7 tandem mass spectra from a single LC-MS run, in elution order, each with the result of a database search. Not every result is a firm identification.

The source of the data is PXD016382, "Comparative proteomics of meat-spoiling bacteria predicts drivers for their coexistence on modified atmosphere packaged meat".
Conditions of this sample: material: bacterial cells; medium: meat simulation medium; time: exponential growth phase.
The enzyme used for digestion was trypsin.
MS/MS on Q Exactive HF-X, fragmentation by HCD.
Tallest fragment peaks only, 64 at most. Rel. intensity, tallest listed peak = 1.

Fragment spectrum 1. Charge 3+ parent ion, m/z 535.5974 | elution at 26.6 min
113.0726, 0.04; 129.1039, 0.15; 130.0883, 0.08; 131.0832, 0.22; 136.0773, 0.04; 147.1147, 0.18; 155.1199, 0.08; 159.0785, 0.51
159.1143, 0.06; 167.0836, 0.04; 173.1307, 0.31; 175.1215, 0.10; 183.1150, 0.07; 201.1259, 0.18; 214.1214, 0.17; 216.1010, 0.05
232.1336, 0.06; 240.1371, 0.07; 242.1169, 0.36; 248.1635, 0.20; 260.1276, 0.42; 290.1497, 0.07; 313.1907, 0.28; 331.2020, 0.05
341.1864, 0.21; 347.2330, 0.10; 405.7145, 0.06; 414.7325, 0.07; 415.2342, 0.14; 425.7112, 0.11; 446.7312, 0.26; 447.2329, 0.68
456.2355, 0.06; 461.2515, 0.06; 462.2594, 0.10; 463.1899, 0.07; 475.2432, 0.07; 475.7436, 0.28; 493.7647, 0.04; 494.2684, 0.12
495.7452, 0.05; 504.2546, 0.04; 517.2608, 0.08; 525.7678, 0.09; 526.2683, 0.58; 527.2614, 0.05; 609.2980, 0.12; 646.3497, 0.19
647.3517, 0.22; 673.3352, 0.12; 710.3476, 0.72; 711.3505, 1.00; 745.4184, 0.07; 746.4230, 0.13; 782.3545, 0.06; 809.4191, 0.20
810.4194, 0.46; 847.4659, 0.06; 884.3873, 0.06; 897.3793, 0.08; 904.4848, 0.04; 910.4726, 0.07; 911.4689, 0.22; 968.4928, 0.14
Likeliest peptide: no reliable match

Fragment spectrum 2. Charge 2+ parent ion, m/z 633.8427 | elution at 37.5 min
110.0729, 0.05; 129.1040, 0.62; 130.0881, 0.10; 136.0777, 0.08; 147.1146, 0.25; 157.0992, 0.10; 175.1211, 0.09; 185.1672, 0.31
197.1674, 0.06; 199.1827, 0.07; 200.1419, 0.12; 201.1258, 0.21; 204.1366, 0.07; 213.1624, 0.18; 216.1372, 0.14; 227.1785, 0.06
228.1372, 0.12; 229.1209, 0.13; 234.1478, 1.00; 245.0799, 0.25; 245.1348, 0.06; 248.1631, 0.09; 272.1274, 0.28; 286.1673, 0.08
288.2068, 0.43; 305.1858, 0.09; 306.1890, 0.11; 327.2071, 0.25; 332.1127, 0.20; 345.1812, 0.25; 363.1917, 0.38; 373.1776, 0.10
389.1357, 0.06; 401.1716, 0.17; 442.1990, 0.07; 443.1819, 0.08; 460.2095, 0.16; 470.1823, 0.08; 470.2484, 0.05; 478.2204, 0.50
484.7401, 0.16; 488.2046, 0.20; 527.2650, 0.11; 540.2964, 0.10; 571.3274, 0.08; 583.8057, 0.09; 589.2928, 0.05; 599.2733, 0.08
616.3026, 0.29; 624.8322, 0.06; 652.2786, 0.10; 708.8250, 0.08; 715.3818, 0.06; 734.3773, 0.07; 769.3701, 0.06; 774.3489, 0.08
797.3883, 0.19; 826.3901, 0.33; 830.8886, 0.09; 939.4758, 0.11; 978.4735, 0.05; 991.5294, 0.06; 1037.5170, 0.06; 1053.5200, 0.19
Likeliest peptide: VLNLGNDHDIR at M+1 (confidence 0.99)
Modified residues: none
Chemical formula: C53H88N18O18
Monoisotopic mass: 1264.6524 Da
Peak assignments: immonium H at 110.0729 | y1 at 175.1211 | a2 at 185.1672 | b2 at 213.1624 | y2 at 288.2068 | b3 at 327.2071 | y9 2+ at 527.2650 | y4 at 540.2964 | y10 2+ at 583.8057 | parent-NH3 2+ at 624.8322 | y6 at 769.3701 | y7 at 826.3901 | y8 at 939.4758 | b9 at 978.4735 | y9 at 1053.5200

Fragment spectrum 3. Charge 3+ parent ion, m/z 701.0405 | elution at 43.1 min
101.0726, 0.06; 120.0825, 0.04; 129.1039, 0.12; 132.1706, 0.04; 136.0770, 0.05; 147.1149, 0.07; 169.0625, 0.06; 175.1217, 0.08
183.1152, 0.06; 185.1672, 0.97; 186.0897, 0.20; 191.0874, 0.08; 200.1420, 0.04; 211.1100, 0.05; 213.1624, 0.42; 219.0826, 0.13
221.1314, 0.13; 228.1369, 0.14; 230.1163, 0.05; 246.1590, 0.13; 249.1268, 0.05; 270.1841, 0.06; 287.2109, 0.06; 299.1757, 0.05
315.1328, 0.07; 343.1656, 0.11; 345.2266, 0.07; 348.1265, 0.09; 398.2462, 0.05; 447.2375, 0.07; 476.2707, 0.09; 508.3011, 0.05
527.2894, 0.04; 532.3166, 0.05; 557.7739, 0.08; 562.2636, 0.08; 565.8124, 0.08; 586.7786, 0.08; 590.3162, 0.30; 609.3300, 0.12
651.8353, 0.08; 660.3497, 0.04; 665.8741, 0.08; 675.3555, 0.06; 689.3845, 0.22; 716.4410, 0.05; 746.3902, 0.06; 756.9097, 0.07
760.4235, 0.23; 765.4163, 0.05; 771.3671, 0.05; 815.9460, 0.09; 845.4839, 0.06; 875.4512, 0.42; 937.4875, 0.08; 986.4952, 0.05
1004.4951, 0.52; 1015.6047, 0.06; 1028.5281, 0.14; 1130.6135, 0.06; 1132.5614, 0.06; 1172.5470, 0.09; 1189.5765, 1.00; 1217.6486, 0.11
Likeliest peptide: LNDQTQALSN[+0.9840]GIEALKQEK (confidence 0.99)
Modified residues: deamidation on N10
Chemical formula: C88H149N25O34
Monoisotopic mass: 2100.0699 Da
Peak assignments: immonium Q at 101.0726 | y1-H2O at 129.1039 | y1 at 147.1149 | a2 at 200.1420 | b2-NH3 at 211.1100 | b2 at 228.1369 | b3 at 343.1656 | y9 2+ at 508.3011 | y4 at 532.3166 | y10 2+ at 565.8124 | y11 2+ at 609.3300 | y12 2+ at 665.8741 | y6 at 716.4410 | y14-NH3 2+ at 756.9097 | y14 2+ at 765.4163 | b7 at 771.3671 | y15 2+ at 815.9460 | y7 at 845.4839 | y17 2+ at 937.4875 | y9 at 1015.6047 | y10 at 1130.6135 | y11 at 1217.6486

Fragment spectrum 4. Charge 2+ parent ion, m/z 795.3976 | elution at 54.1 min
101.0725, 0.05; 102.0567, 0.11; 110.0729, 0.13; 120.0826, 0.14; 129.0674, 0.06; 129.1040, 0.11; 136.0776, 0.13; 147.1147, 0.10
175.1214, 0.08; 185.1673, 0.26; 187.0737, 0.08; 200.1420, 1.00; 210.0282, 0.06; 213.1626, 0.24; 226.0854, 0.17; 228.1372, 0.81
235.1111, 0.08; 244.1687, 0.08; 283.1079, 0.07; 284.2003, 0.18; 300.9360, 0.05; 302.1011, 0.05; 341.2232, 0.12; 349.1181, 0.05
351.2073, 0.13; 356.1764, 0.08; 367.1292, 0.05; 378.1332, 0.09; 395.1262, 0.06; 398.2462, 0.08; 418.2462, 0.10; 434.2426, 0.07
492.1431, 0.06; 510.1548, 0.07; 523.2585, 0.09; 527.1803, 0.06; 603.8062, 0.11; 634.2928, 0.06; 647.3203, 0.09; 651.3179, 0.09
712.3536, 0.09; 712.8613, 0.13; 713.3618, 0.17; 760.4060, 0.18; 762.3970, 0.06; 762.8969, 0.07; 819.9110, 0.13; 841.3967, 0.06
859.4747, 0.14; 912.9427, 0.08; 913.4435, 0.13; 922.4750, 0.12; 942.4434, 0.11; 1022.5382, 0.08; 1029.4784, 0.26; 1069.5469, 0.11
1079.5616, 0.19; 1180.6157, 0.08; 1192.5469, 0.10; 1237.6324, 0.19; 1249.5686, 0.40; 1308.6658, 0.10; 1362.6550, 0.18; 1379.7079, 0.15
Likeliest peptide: [+57.0215]-GLIGYSTEFMSATR (confidence 0.70)
Peak assignments: immonium E at 102.0567 | immonium F at 120.0826 | immonium Y at 136.0776 | y1 at 175.1214 | a2 at 200.1420 | b2 at 228.1372 | int(LIG) at 284.2003 | b3 at 341.2232 | b4 at 398.2462 | y4 at 434.2426 | y6 at 712.3536 | y7 at 841.3967 | y8 at 942.4434 | y9 at 1029.4784 | y10 at 1192.5469 | y11 at 1249.5686 | y12 at 1362.6550

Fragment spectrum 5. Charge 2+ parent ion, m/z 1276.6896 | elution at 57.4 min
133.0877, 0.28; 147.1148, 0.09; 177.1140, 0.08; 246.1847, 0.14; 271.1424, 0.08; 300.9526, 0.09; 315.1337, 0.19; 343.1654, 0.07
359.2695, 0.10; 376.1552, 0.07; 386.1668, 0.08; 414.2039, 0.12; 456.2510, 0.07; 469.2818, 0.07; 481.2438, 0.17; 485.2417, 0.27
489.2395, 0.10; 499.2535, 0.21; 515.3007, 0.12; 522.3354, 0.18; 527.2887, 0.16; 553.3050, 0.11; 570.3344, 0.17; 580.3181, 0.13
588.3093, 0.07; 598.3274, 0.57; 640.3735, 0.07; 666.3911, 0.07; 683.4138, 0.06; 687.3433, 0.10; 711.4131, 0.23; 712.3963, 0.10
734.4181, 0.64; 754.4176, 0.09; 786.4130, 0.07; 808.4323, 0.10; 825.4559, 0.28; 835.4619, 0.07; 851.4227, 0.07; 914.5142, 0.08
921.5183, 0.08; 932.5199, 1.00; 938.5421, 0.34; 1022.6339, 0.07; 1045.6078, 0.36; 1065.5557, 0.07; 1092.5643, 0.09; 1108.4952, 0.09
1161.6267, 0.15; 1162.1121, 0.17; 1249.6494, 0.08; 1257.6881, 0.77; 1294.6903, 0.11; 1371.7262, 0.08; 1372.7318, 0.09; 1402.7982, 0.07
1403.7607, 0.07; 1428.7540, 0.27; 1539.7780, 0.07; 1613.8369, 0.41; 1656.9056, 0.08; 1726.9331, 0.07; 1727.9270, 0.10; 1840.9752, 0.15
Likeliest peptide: IAAGADVINLGQGNPDLPTPDYIVK at M+1 (confidence 0.99)
Modified residues: none
Chemical formula: C114H183N29O37
Monoisotopic mass: 2550.3330 Da
Peak assignments: y1 at 147.1148 | y2 at 246.1847 | int(AAGA) at 271.1424 | int(AGAD) at 315.1337 | int(GADV) at 343.1654 | y3 at 359.2695 | int(PDY) at 376.1552 | b6-H2O at 481.2438 | int(PDYI) at 489.2395 | b6 at 499.2535 | y4 at 522.3354 | a7 at 570.3344 | b7-H2O at 580.3181 | int(PDYIV) at 588.3093 | b7 at 598.3274 | a8 at 683.4138 | int(PTPDYI) at 687.3433 | b8 at 711.4131 | y6 at 734.4181 | b9-NH3 at 808.4323 | b9 at 825.4559 | y7 at 835.4619 | y8-H2O at 914.5142 | b10-NH3 at 921.5183 | y8 at 932.5199 | b10 at 938.5421 | y9 at 1045.6078 | y11 at 1257.6881 | b14 at 1294.6903 | y12 at 1371.7262 | y12 iso1 at 1372.7318 | y13 at 1428.7540 | y14-NH3 at 1539.7780 | y15 at 1613.8369 | y16 at 1726.9331 | y16 iso1 at 1727.9270 | y17 at 1840.9752

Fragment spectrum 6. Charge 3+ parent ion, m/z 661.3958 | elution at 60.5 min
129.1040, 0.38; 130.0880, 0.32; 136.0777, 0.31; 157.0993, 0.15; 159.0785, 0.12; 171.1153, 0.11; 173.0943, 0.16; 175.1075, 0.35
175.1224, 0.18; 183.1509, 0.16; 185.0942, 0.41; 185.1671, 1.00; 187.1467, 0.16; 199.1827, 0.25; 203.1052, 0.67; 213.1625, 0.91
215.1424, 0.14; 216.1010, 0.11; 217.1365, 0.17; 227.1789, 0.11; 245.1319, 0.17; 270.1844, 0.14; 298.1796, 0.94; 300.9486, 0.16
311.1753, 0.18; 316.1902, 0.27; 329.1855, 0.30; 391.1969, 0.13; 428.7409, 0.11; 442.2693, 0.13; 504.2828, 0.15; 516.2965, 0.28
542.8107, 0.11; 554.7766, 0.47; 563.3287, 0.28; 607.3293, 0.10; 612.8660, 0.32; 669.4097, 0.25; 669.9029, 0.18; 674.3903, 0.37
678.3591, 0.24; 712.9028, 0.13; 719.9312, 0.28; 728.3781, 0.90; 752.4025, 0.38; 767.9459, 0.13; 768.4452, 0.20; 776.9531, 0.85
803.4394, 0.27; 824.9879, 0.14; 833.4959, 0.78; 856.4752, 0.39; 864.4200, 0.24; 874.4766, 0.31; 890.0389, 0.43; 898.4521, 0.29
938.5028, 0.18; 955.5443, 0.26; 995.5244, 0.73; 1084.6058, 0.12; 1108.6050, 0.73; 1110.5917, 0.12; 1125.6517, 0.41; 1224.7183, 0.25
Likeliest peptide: TTIINTIVGLVKPDGGQVR at M+1 (confidence 0.99)
Modified residues: none
Chemical formula: C87H153N25O27
Monoisotopic mass: 1980.1368 Da
Peak assignments: int(VG-CO) at 129.1040 | int(VG) at 157.0993 | int(GL) at 171.1153 | a2 at 175.1075 | y1 at 175.1224 | b2-H2O at 185.0942 | int(IV-CO) at 185.1671 | int(TI-CO) at 187.1467 | int(II-CO) at 199.1827 | b2 at 203.1052 | int(IV) at 213.1625 | int(TI) at 215.1424 | int(NT) at 216.1010 | int(II) at 227.1789 | int(IVG) at 270.1844 | b3-H2O at 298.1796 | int(INT-H2O) at 311.1753 | b3 at 316.1902 | int(INT) at 329.1855 | y8 2+ at 428.7409 | int(TIIN) at 442.2693 | y5 at 516.2965 | y11 2+ at 563.3287 | y12 2+ at 612.8660 | y13 2+ at 669.4097 | y14 2+ at 719.9312 | y7 at 728.3781 | y15-H2O 2+ at 767.9459 | y15-NH3 2+ at 768.4452 | y15 2+ at 776.9531 | y16-NH3 2+ at 824.9879 | y16 2+ at 833.4959 | y8 at 856.4752 | y17 2+ at 890.0389 | y9 at 955.5443 | y11 at 1125.6517 | y12 at 1224.7183

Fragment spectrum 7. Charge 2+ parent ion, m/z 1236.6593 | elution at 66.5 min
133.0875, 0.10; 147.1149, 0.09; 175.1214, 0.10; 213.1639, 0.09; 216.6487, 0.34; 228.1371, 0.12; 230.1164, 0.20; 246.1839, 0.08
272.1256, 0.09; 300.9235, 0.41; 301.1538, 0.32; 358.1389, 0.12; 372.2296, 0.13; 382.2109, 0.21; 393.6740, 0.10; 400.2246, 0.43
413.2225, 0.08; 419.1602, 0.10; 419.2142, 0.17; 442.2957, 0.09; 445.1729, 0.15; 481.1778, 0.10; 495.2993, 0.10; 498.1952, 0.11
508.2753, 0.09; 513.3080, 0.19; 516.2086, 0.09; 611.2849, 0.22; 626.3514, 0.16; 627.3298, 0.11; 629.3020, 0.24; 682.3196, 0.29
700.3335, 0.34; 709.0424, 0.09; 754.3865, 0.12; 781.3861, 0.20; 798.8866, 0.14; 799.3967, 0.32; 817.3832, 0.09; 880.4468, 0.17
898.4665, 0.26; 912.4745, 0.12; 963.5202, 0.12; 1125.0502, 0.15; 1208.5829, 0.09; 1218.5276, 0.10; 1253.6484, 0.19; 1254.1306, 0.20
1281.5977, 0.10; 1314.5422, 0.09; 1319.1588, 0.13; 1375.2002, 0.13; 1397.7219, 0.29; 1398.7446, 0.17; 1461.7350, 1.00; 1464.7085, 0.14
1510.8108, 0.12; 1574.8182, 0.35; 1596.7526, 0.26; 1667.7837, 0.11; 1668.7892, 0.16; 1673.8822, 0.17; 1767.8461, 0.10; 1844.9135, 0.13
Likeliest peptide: SGQGDALAVVLPGNMM[+15.9949]ELWQVLK (confidence 0.15) or SGQGDALAVVLPGNM[+15.9949]MELWQVLK (confidence 0.15)
Peak assignments under the best match: y1 at 147.1149 | int(GQGD) at 358.1389 | int(LPGN) at 382.2109 | b5 at 445.1729 | b6-H2O at 498.1952 | b6 at 516.2086 | b7-H2O at 611.2849 | b7 at 629.3020 | b8-H2O at 682.3196 | b8 at 700.3335 | b9-H2O at 781.3861 | b9 at 799.3967 | b10-H2O at 880.4468 | b10 at 898.4665 | y12 at 1461.7350 | y13-CH4SO at 1510.8108 | y13 at 1574.8182 | b17-H2O at 1668.7892 | y14 at 1673.8822